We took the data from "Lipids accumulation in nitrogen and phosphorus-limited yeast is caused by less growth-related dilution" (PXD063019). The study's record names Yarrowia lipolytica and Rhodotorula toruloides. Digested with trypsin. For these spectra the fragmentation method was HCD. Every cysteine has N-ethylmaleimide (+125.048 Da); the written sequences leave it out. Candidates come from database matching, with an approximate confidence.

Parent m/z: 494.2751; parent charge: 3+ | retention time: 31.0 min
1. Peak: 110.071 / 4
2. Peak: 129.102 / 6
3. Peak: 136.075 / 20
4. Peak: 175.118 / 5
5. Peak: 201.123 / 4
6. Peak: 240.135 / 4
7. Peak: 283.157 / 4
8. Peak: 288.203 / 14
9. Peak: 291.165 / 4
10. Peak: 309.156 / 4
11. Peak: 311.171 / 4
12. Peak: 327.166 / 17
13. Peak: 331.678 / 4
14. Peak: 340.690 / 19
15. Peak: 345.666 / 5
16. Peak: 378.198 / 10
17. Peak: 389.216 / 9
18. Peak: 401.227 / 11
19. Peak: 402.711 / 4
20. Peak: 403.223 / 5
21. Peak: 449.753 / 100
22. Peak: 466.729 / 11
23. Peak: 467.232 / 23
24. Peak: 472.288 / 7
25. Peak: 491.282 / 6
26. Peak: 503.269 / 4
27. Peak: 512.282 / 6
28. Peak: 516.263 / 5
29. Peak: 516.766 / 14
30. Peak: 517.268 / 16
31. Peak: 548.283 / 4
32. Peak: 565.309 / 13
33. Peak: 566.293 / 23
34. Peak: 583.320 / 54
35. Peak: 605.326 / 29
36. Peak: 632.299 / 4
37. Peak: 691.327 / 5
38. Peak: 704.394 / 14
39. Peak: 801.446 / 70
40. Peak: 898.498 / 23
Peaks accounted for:
y3	291.165
y4	378.198
y5	491.282
y6	605.326
y7	704.394
y8	801.446
y8++	401.227
y9	898.498
y9++	449.753
b5	512.282
b6	583.320
b7++	340.690
b8++	389.216
y1-H2O	129.102
b2-NH3	240.135
b6-H2O	565.309
b6-NH3	566.293
b6-H2O++	283.157
int(LS)	201.123
int(PVN)	311.171
int(PGTA)	327.166
Candidate peptides:
  KQPGTAPPVNLSSGK - 99%
Formula: C64H109N19O21
Theoretical neutral mass: 1479.8045 Da
Mass error: -0.7 ppm
Intensity explained: 73%
Cleavages seen: 8 of 14
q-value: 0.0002
Observed mass: 1479.803 Da